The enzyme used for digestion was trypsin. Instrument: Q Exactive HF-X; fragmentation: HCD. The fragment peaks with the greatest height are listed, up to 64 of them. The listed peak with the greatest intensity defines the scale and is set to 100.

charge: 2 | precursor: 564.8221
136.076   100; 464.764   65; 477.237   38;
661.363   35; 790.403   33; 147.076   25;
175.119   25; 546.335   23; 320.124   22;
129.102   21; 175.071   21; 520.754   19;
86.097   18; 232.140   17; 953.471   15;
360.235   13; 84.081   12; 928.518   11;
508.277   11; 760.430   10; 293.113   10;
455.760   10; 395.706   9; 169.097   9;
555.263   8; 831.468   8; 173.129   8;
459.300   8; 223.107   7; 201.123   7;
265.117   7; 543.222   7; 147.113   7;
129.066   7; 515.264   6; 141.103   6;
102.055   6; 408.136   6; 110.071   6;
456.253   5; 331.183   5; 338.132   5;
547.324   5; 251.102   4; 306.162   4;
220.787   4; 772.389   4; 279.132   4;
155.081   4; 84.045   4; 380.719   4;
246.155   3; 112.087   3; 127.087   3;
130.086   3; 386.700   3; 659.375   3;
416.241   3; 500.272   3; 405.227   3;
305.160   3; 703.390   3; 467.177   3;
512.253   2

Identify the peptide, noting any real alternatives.
LSPATENKLR
Probability correct: 0.99

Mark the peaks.
* 464.764 = y8(2+)
* 175.119 = y1
* 86.097 = imm(L/I)
* 84.081 = imm(K-NH3)
* 928.518 = y8
* 508.277 = y9(2+)
* 760.430 = y6
* 455.760 = y8-H2O(2+)
* 831.468 = y7
* 173.129 = a2
* 201.123 = b2
* 102.055 = imm(E)
* 456.253 = y8-NH3(2+)
* 84.045 = imm(E-H2O)
* 380.719 = y6(2+)
* 112.087 = imm(R-NH3)
* 416.241 = y7(2+)

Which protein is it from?
Nuclear pore complex protein Nup93 (NUP93, Q8N1F7), residues 363 to 372.

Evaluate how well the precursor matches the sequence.
The calculated m/z comes out at 564.8222, for an error of -0.2 ppm.